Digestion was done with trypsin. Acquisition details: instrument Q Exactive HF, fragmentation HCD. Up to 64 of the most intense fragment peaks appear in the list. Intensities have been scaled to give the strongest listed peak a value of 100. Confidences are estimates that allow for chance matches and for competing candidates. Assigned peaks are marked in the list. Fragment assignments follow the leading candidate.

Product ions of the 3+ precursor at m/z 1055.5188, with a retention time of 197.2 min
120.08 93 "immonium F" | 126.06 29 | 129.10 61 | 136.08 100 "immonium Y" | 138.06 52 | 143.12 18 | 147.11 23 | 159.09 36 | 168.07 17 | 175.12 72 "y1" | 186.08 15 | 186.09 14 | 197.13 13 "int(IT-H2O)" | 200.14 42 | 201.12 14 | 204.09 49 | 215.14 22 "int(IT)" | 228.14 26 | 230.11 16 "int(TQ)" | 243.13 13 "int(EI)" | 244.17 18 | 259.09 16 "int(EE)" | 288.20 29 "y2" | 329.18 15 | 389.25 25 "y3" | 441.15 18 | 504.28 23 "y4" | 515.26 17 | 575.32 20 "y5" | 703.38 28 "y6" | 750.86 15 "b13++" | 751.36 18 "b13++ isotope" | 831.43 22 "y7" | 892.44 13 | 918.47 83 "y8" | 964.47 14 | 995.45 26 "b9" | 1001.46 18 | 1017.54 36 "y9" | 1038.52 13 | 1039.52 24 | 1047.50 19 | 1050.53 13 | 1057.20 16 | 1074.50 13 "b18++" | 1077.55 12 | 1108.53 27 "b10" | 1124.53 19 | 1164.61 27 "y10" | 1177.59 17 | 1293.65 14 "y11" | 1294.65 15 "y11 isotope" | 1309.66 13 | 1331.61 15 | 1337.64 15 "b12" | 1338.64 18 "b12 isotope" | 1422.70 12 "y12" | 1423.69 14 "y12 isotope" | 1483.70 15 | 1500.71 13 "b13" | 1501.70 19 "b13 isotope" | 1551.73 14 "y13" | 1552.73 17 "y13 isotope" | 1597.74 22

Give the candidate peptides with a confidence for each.
NSDLLHDAEITQYIEEEFVSQQADTIR - confident

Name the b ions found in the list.
b9, b10, b12, b13 and b18.

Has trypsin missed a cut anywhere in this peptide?
Count: 0.